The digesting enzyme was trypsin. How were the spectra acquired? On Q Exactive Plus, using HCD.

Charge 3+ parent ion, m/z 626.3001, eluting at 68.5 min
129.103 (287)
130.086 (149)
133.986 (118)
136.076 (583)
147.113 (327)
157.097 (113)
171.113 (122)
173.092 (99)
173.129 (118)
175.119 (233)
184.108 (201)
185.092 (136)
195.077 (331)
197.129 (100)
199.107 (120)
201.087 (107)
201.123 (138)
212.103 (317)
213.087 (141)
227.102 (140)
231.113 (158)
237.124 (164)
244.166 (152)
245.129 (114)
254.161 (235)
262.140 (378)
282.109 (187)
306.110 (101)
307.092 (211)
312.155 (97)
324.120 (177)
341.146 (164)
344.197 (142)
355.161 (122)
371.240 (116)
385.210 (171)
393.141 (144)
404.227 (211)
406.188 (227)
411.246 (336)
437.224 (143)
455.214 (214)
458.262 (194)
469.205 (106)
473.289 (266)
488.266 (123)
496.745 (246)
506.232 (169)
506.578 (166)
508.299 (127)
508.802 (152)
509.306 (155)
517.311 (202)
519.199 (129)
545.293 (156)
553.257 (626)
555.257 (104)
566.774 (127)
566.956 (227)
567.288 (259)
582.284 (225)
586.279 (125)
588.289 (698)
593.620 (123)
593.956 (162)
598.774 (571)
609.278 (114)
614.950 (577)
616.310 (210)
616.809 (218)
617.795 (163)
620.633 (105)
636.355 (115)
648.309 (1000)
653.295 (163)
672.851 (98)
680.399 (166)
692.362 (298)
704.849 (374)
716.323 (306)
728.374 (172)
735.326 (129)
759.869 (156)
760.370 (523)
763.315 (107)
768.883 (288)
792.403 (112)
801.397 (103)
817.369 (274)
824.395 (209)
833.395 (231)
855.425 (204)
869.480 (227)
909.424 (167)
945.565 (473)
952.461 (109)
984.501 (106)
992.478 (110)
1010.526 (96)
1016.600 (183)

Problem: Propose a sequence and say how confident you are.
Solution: NPEQIVGM(ox)HYFSPVDK (confidence 99%)

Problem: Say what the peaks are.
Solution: y1-H2O = 129.103; y1-NH3 = 130.086; imm Y = 136.076; y1 = 147.113; a2 = 184.108; b2-NH3 = 195.077; b2 = 212.103; y2 = 262.140; internal PVD = 312.155; b3-NH3 = 324.120; b3 = 341.146; internal PEQ = 355.161; y4 = 458.262; b4 = 469.205; y8++ = 496.745; y5 = 545.293; y10-CH4SO++ = 566.774; b5 = 582.284; y15+++ = 588.289; y10++ = 598.774; y11-CH4SO++ = 616.310; y11-CH4SO++ 13C = 616.809; y11++ = 648.309; y12-CH4SO++ = 672.851; y6 = 692.362; y12++ = 704.849; y13-H2O++ = 759.869; y13-NH3++ = 760.370; y13++ = 768.883; y14-CH4SO++ = 801.397; y14-H2O++ = 824.395; y14++ = 833.395; y7 = 855.425; y8 = 992.478